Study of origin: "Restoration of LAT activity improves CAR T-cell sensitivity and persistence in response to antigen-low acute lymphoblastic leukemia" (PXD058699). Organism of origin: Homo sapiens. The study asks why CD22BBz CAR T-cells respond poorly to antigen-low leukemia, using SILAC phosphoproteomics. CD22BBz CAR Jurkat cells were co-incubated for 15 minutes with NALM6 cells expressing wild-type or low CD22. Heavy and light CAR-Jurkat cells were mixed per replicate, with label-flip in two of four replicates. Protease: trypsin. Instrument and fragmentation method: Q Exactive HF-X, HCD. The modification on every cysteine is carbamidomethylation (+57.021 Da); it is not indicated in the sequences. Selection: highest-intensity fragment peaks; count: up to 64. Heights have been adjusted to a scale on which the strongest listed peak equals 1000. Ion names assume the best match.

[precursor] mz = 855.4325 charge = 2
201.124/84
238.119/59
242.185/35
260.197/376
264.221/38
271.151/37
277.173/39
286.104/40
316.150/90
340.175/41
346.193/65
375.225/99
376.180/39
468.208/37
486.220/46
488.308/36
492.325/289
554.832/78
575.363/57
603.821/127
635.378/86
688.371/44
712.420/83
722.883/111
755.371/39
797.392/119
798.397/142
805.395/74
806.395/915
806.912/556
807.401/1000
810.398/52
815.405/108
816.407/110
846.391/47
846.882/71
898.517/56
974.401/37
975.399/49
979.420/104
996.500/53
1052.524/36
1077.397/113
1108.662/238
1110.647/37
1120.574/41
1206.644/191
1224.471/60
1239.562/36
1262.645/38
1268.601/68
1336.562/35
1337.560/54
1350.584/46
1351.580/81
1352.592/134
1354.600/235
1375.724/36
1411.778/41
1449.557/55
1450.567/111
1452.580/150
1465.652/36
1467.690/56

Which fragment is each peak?
492.325 y4+, 810.398 y6+ +HT[Phospho], 996.500 y8+ +SV, 1206.644 y10+ +PL, 603.821 y10++, 755.371 y13++ +DST, 201.124 b2+ +TV, 316.150 b3+ +D, 575.363 y5-H3PO4+, 712.420 y6-H3PO4+, 898.517 y8-H3PO4+, 1108.662 y10-H3PO4+, 554.832 y10-H3PO4++, 1411.778 y13-H3PO4+, 486.220 b5-H2O+, 1120.574 b11-H3PO4+

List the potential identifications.
TVDSTPLSVHT[Phospho]PTLR[Label:13C(6)]
Match confidence: 99%

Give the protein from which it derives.
Serine/threonine-protein kinase MRCK alpha (CDC42BPA, Q5VT25), residues 982 to 996.

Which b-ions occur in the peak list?
b2 and b3.